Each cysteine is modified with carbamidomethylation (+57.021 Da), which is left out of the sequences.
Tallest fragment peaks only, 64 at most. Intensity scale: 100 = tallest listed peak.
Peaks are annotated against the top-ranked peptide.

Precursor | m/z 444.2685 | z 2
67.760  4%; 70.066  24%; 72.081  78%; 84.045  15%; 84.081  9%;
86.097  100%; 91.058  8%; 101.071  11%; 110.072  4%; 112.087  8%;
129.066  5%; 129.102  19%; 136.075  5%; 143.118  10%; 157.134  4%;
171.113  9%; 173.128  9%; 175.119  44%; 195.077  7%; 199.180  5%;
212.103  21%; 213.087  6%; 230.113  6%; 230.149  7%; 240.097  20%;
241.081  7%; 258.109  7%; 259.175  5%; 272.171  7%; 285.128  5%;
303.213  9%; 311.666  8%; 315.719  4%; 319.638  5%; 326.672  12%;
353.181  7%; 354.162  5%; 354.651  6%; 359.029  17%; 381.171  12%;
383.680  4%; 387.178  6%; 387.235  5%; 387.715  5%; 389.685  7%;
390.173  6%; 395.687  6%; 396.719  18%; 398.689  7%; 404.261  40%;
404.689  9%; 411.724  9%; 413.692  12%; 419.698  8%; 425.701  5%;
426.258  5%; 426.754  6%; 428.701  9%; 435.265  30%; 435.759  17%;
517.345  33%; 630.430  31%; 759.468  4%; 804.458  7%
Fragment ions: [(175.119, "y1"), (303.213, "y2"), (404.261, "y3"), (517.345, "y4"), (259.175, "y4^2"), (630.430, "y5"), (315.719, "y5^2"), (759.468, "y6"), (258.109, "b2"), (387.235, "y3-NH3"), (240.097, "b2-H2O"), (241.081, "b2-NH3"), (353.181, "b3-H2O"), (354.162, "b3-NH3"), (101.071, "a1"), (230.113, "a2"), (435.265, "prec-H2O^2"), (435.759, "prec-NH3^2"), (230.149, "int. TK"), (84.045, "E-H2O immonium"), (84.081, "K-NH3 immonium"), (86.097, "L/I immonium"), (112.087, "R-NH3 immonium")]
Best candidate: QELLTKR 99%
Modified residues: none | Molecular formula: C38H70N12O12 | Precursor mass error: -1.3 ppm | Intensity explained: 50% | Bond coverage: 6 of 6 | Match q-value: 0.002 | Specificity: one end was not made by the enzyme | Order not shown by the fragments: none

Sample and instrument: Proteins were digested with trypsin. Fragment spectra were generated by HCD and measured on Q Exactive.